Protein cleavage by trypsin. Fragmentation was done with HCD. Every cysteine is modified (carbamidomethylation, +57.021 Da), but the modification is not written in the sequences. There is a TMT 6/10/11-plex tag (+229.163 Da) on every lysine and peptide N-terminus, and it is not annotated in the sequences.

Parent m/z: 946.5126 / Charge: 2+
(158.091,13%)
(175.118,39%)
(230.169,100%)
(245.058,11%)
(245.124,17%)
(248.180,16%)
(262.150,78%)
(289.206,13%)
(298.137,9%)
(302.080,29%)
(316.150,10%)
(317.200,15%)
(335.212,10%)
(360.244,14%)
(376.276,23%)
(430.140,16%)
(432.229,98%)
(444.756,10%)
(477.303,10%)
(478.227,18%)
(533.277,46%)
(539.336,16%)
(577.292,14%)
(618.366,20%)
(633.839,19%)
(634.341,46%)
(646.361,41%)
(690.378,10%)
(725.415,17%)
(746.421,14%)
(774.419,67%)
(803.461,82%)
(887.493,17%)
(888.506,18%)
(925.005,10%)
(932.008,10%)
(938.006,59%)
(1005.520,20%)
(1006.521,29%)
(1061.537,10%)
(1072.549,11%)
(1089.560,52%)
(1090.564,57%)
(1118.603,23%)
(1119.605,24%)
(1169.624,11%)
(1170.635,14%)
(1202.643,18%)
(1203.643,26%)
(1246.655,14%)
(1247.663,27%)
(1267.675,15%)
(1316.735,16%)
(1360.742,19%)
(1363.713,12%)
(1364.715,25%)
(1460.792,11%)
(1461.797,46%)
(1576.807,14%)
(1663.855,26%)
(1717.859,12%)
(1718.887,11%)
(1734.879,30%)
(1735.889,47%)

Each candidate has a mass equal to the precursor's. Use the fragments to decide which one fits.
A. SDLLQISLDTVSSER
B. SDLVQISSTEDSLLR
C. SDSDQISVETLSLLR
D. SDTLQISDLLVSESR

Choice D (SDTLQISDLLVSESR). Matched fragment ions of the b and y series: 6 for A, 4 for B, 5 for C and 18 for D.

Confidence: 99%
Assigned peaks:
* 158.091 = y1-NH3
* 175.118 = y1
* 230.169 = intact tag
* 245.124 = y2-NH3
* 262.150 = y2
* 289.206 = a1
* 298.137 = ISD-H2O internal
* 316.150 = ISD internal
* 317.200 = b1
* 432.229 = b2
* 478.227 = y4
* 533.277 = b3
* 577.292 = y5
* 618.366 = a4
* 646.361 = b4
* 690.378 = y6
* 746.421 = a5
* 774.419 = b5
* 803.461 = y7
* 887.493 = b6
* 1005.520 = y9
* 1089.560 = b8
* 1090.564 = b8 iso1
* 1118.603 = y10
* 1119.605 = y10 iso1
* 1202.643 = b9
* 1203.643 = b9 iso1
* 1246.655 = y11
* 1460.792 = y13